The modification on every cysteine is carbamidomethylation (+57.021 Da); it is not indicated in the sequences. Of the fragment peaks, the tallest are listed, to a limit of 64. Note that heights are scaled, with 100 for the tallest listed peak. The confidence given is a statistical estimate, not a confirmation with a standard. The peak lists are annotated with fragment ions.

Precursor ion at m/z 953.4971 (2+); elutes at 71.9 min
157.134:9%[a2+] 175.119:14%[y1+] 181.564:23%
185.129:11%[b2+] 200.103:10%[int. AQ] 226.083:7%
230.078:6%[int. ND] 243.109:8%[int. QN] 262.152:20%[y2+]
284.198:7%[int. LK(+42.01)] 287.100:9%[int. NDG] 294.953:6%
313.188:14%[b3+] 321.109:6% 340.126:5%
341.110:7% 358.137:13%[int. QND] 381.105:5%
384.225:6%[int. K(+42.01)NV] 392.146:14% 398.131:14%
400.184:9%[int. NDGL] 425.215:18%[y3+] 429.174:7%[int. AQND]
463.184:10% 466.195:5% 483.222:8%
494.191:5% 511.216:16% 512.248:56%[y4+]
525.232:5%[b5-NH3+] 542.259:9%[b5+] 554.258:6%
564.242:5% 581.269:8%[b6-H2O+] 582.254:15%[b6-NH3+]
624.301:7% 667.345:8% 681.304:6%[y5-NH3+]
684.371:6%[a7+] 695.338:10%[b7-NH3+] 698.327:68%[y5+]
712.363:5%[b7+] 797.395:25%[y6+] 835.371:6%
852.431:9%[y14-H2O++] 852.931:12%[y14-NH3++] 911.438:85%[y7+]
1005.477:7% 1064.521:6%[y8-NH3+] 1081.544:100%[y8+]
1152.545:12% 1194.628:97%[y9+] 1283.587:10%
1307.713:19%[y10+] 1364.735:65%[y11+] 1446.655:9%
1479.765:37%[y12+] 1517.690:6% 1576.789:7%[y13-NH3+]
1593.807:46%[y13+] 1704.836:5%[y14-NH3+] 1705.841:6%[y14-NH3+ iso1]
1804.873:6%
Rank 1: LAQNDGLLK(+42.01)NVWSYSR (very high, 99%)
Mods: acetylation on K9; Calculated mass: 1904.9745 Da; Error: +2.7 ppm; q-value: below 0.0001; Observed mass: 1904.980 Da

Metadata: organism=Saccharomyces cerevisiae. Sample conditions: material: cells; medium: medium lacking leucine and uracil. Protease used: trypsin. Fragmentation by HCD; spectra measured on Orbitrap Eclipse.